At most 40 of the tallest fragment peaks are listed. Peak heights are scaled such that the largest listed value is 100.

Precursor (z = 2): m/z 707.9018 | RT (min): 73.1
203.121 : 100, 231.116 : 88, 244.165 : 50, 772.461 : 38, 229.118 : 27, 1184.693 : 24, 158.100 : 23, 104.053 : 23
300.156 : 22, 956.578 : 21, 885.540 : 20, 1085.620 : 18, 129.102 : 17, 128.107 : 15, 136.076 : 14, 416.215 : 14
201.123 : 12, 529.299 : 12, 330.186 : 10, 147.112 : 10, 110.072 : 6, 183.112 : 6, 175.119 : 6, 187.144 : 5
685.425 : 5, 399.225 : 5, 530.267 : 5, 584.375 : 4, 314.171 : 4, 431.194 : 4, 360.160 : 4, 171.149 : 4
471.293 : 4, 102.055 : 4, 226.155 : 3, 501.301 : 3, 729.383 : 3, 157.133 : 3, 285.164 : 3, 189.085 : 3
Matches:
1) MVVEAISTINIPK - 0.99
Chemical formula: C63H111N15O19S | Error: -0.8 ppm | Backbone bonds with an ion: 10 of 12 | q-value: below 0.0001 | Residues whose order the peaks leave open: M1-V2, N10-I11
Ion assignments: 102.06 = immonium E; 104.05 = immonium M; 129.10 = y1-H2O; 147.11 = y1; 183.11 = internal IS-H2O; 201.12 = internal IS; 203.12 = a2; 226.16 = y2-H2O; 229.12 = internal VE; 231.12 = b2; 244.17 = y2; 300.16 = internal VEA; 314.17 = internal EAI; 330.19 = b3; 399.23 = internal VVEA; 416.22 = internal STIN; 471.29 = y4; 530.27 = b5; 584.38 = y5; 685.43 = y6; 772.46 = y7; 885.54 = y8; 956.58 = y9; 1085.62 = y10; 1184.69 = y11

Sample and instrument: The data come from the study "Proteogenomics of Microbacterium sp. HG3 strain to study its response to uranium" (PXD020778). In terms of species, the sample is from Microbacterium sp. Conditions of this sample: strain: HG3. enzyme=trypsin. MS/MS acquired on Q Exactive HF.